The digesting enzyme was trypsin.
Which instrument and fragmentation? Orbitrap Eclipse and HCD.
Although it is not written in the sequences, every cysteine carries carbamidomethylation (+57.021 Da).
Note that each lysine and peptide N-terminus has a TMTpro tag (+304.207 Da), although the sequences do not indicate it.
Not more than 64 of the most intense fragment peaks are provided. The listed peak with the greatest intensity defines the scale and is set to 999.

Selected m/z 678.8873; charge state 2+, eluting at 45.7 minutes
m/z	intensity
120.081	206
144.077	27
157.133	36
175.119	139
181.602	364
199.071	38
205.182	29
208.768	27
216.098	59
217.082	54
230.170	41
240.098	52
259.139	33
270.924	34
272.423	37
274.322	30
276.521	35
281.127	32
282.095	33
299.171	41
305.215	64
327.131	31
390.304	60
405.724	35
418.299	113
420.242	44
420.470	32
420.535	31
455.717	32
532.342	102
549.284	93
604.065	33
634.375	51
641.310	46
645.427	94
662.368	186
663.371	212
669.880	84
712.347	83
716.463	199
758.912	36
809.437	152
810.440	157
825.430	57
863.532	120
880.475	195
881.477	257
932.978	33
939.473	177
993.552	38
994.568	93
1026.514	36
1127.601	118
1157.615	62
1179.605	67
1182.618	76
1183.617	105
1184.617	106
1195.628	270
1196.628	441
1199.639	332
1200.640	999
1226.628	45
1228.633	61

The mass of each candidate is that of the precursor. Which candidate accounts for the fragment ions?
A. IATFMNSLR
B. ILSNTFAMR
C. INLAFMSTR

C, which is INLAFMSTR.

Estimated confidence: 0.99
Explained peaks: 120.081 (F immonium), 175.119 (y1+), 259.139 (y2-NH3+), 299.171 (int. NLA), 305.215 (tag ion), 390.304 (a1+), 418.299 (b1+), 532.342 (b2+), 641.310 (y5+), 645.427 (b3+), 669.880 (precursor-H2O++), 712.347 (y6+), 716.463 (b4+), 825.430 (y7+), 863.532 (b5+), 939.473 (y8+), 994.568 (b6+)